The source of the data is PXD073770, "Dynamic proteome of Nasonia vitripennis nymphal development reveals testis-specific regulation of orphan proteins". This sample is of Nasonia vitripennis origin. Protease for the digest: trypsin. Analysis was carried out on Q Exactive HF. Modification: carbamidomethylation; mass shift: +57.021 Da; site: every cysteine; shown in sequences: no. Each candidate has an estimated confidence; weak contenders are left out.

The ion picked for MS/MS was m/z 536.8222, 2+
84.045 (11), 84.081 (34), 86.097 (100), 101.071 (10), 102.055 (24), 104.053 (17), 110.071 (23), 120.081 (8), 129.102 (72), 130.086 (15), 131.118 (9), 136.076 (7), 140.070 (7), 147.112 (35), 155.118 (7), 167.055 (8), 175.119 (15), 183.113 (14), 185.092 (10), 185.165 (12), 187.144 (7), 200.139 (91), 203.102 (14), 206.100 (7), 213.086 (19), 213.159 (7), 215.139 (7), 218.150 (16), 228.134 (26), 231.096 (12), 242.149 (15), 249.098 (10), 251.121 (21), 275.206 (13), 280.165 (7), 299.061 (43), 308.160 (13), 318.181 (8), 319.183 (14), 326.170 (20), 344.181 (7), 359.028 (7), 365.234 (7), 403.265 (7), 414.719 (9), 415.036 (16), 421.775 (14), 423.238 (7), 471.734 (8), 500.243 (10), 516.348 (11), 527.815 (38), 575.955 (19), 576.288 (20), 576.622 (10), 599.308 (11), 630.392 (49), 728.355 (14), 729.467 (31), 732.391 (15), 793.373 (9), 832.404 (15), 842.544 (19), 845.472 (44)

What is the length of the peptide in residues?
Peptide length = 9 residues.

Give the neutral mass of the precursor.
Take the m/z, subtract 1.00728, multiply what remains by 2, and you get 1071.630 Da.

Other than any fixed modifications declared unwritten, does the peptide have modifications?
No modification to report.

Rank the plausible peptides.
ETLVNLQKK
Match confidence: secure, 99%

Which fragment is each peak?
84.045 is immonium E-18 | 84.081 is immonium K-17 | 86.097 is immonium L/I | 101.071 is immonium Q | 102.055 is a1 | 129.102 is y1-18 | 130.086 is y1-17 | 147.112 is y1 | 203.102 is a2 | 213.086 is b2-18 | 231.096 is b2 | 275.206 is y2 | 326.170 is b3-18 | 344.181 is b3 | 365.234 is y6(2+) | 403.265 is y3 | 421.775 is y7(2+) | 516.348 is y4 | 527.815 is prec-18(2+) | 630.392 is y5 | 842.544 is y7

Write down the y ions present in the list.
y1, y2, y3, y4, y5, y6 and y7.

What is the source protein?
acetyl-CoA C-acyltransferase (100115579, A0A7M7GBC1), residues 75 to 83.

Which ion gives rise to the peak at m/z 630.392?
m/z 630.392 is identified as y5, representing the last 5 residues (NLQKK), charge 1+.